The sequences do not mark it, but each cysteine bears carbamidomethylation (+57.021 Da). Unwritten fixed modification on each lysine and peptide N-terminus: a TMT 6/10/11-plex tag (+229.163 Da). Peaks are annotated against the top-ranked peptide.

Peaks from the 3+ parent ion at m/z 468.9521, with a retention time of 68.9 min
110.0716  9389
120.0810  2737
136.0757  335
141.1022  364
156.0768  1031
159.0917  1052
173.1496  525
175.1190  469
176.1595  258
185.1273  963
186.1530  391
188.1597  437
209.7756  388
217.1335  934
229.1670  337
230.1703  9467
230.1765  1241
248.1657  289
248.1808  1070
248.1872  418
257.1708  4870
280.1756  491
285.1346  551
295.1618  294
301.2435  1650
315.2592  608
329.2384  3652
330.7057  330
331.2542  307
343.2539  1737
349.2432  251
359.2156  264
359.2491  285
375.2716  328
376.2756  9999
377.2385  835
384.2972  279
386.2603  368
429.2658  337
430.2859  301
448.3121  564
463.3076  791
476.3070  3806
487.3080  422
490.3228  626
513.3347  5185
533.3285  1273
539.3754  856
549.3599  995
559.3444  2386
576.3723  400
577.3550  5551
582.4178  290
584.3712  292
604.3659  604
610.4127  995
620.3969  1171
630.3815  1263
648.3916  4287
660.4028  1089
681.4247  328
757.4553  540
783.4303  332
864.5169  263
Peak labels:
m/z 376.2756: y_1+ +K
m/z 513.3347: y_2+ +H
m/z 257.1708: y_2++
m/z 660.4028: y_3+ +F
m/z 330.7057: y_3++
m/z 757.4553: y_4+ +P
m/z 329.2384: b_1+ +V
m/z 476.3070: b_2+ +F
m/z 577.3550: b_3+ +T
m/z 648.3916: b_4+ +A
m/z 359.2491: y_1-NH3+
m/z 559.3444: b_3-H2O+
m/z 630.3815: b_4-H2O+
m/z 301.2435: a_1+
m/z 448.3121: a_2+
m/z 549.3599: a_3+
m/z 620.3969: a_4+
m/z 285.1346: int. FH
m/z 110.0716: imm. H
m/z 120.0810: imm. F
m/z 230.1703: whole tag
Candidates, best first: {"VFTAPFHK": "99%"}
Molecular formula: C63[13C]8H107N13[15N]2O14
Theoretical neutral mass: 1403.8331 Da
Error: +1.0 ppm
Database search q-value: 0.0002
Protein: Solute carrier family 53 member 1 (XPR1, Q9UBH6)
Position in protein: 381-388
Residues whose order the peaks leave open: none

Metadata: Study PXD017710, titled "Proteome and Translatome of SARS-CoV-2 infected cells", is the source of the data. The specimen is from Homo sapiens. Sample details: run type: fraction series; material: cells; fraction: 8. Proteolysis was carried out with trypsin. Spectra from Q Exactive HF, fragmentation method HCD.